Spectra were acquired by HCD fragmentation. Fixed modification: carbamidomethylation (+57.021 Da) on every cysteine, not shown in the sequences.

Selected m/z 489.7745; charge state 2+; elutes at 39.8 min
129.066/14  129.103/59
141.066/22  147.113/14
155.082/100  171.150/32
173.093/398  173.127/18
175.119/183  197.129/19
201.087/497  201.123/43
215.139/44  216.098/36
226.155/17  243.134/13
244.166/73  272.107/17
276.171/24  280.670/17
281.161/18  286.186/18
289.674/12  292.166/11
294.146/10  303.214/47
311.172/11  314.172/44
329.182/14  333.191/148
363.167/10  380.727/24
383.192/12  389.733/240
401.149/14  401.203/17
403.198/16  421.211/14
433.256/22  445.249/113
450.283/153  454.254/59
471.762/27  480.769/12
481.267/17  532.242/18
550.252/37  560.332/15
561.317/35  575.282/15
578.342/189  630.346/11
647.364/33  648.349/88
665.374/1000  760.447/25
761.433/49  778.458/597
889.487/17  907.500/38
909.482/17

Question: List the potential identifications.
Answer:
1. AEISQFKR - 0.99

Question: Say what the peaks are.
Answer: 175.119 (y1 +R), 303.214 (y2 +K), 450.283 (y3 +F), 578.342 (y4 +Q), 289.674 (y4²⁺), 665.374 (y5 +S), 333.191 (y5²⁺), 778.458 (y6 +I), 389.733 (y6²⁺), 907.500 (y7 +E), 454.254 (y7²⁺), 201.087 (b2 +AE), 314.172 (b3 +I), 401.203 (b4 +S), 286.186 (y2-NH3), 433.256 (y3-NH3), 560.332 (y4-H2O), 561.317 (y4-NH3), 281.161 (y4-NH3²⁺), 647.364 (y5-H2O), 648.349 (y5-NH3), 760.447 (y6-H2O), 761.433 (y6-NH3), 380.727 (y6-H2O²⁺), 889.487 (y7-H2O), 445.249 (y7-H2O²⁺), 383.192 (b4-H2O), 173.093 (a2), 480.769 (precursor-H2O²⁺), 173.127 (IS-CO internal), 201.123 (IS internal), 215.139 (EI-CO internal), 216.098 (SQ internal), 243.134 (EI internal), 276.171 (FK internal), 311.172 (ISQ-H2O internal), 329.182 (ISQ internal), 363.167 (SQF internal)

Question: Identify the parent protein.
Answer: Guanylate-binding protein 6 (GBP6, Q6ZN66), residues 573 to 580.